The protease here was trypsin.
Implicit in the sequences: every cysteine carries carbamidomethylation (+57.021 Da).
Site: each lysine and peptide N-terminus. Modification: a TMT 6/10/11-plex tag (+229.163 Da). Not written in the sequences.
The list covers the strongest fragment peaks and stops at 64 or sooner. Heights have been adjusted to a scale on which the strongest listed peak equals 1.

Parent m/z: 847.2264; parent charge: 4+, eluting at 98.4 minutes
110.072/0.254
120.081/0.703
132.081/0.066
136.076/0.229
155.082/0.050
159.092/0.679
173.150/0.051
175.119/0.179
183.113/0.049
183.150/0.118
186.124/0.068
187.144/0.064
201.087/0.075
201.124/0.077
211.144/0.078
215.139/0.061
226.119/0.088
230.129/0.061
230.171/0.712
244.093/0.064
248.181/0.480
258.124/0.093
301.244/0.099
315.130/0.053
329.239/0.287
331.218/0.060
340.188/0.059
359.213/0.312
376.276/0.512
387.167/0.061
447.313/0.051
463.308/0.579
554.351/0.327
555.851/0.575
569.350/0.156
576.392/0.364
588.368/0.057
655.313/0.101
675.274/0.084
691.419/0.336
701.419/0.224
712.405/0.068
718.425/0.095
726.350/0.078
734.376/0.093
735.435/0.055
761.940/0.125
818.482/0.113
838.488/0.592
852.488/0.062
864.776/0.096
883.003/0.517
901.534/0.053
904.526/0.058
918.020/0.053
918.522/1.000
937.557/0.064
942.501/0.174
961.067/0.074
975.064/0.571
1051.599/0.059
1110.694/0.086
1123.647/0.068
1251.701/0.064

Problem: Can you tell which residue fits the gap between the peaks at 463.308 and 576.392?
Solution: The separation is 113.084, consistent with leucine or isoleucine (L/I) at residue mass 113.084.

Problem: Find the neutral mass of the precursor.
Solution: Neutral mass: 3384.876 Da; formula: (m/z − 1.00728) × 4.

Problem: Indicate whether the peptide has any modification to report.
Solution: No, none to report.

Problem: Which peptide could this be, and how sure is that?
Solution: EPLPSKPPMSLEAIWAENVFDLSK
Assignment confidence: 0.99

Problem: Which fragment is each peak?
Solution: b13^2 at 918.52; intact tag at 230.17; Imm-F at 120.08; Imm-W at 159.09; y5 at 838.49; y2 at 463.31; b6^2 at 555.85; b14^2 at 975.06; b12^2 at 883.00; y1 at 376.28; y3 at 576.39; y4 at 691.42; b1 at 359.21; b3 at 569.35; b10^2 at 761.94; int(PL-CO) at 183.15; b11^2 at 818.48; int(PPMSLE) at 655.31; b9^2 at 718.43; int(WA) at 258.12; b6 at 1110.69; int(PL) at 211.14; int(SL) at 201.12; int(EA) at 201.09; y6 at 937.56; int(EN) at 244.09; int(WAE) at 387.17; int(WA-CO) at 230.13; a1 at 331.22; y7 at 1051.60; int(AEN) at 315.13; int(SL-H2O) at 183.11

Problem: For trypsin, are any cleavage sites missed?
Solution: Count: 0.

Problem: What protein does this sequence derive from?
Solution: Glutamate-ammonia ligase, glutamine synthetase type III (Synpcc7942_0169, Q31RW8), residues 18 to 41 (not unique: other genes encoding it, 1).

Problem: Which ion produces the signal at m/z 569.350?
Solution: The identity of the m/z 569.350 peak is b3: the first 3 residues (EPL), charge 1+.

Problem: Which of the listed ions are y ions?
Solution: y1, y2, y3, y4, y5, y6 and y7.